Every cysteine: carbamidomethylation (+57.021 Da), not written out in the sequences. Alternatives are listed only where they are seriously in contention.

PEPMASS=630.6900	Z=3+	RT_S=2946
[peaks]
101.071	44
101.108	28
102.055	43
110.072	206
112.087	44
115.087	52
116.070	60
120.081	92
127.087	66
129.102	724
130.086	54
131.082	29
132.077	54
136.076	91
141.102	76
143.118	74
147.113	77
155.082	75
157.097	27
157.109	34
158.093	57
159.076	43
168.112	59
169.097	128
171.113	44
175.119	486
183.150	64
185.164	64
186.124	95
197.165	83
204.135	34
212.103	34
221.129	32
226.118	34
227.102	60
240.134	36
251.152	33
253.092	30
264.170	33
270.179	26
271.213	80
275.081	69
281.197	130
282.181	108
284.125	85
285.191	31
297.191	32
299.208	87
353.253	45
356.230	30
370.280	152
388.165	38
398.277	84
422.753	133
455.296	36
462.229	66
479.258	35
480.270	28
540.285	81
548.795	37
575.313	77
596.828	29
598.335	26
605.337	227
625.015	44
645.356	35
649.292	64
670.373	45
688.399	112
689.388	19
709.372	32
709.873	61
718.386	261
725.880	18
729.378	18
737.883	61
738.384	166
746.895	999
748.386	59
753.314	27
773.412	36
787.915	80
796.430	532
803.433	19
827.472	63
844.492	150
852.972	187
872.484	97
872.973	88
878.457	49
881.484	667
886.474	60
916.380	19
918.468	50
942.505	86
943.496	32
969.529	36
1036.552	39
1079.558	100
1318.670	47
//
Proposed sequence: KGLVGPELHDRLLSAER 0.99
Mods: none | Matched intensity: 80% | Bond coverage: 13 of 16 | Neutral mass: 1889.048 Da
Peak labels: 746.895 y13^2 | 129.102 int. VG-CO | 881.484 y16^2 | 796.430 y14^2 | 175.119 y1 | 718.386 y12^2 | 605.337 y10^2 | 110.072 imm H | 852.972 y15^2 | 738.384 y13-NH3^2 | 370.280 a4 | 844.492 y7 | 422.753 y7^2 | 281.197 b3-H2O | 169.097 b2-NH3 | 688.399 y6 | 282.181 b3-NH3 | 1079.558 y9-NH3 | 872.484 y16-H2O^2 | 186.124 b2 | 872.973 y16-NH3^2 | 299.208 b3 | 942.505 y8-NH3 | 284.125 int. GPE | 398.277 b4 | 540.285 y9-NH3^2 | 271.213 a3 | 787.915 y14-NH3^2 | 575.313 y5 | 141.102 b3-H2O^2 | 155.082 int. GP | 143.118 int. GL-CO | 462.229 y4 | 127.087 int. GP-CO | 827.472 y7-NH3 | 737.883 y13-H2O^2 | 709.873 y12-NH3^2 | 227.102 int. PE | 168.112 b2-H2O | 158.093 y1-NH3 | 171.113 int. GL | 112.087 imm R-NH3 | 625.015 parent-NH3^3 | 102.055 imm E | 159.076 int. SA | 548.795 y9^2 | 455.296 b5 | 157.109 y1-H2O | 251.152 int. LH | 253.092 int. HD | 131.082 int. SA-CO | 596.828 y10-NH3^2 | 480.270 y8^2 | 101.108 a1 | 157.097 int. VG | 270.179 int. GLV

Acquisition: Species: Homo sapiens. Protein digestion was performed with trypsin. Precursors were fragmented using HCD.